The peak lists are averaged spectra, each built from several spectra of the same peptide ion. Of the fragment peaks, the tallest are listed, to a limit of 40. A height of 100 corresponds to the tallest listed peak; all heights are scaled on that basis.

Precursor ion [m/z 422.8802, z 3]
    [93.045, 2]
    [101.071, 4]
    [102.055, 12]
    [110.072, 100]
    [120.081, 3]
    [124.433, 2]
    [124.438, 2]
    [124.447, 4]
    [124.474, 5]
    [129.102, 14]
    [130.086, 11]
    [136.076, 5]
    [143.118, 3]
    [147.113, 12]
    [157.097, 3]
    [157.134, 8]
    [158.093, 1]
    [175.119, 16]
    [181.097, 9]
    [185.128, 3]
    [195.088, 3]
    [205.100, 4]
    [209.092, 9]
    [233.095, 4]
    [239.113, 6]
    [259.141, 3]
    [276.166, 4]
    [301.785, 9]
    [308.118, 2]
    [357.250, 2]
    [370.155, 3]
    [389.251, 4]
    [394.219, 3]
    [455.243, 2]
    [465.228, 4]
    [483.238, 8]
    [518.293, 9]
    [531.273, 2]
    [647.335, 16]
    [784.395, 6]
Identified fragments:
- 175.119: y1
- 276.166: y2
- 389.251: y3
- 518.293: y4
- 647.335: y5
- 784.395: y6
- 239.113: b2
- 370.155: b3
- 483.238: b4
- 158.093: y1-NH3
- 259.141: y2-NH3
- 465.228: b4-H2O
- 455.243: a4
- 205.100: int(TM-CO)
- 233.095: int(TM)
- 102.055: imm E
- 110.072: imm H
Candidate: HTMIHEQ[Deamidated]ITR
Certainty: 0.99
PTMs: deamidation on Q7; Elemental formula: C53H87N17O17S; Matched intensity: 63%; Order not shown by the fragments: H1-T2

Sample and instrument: Sample organism: Escherichia coli. Precursors were fragmented using HCD.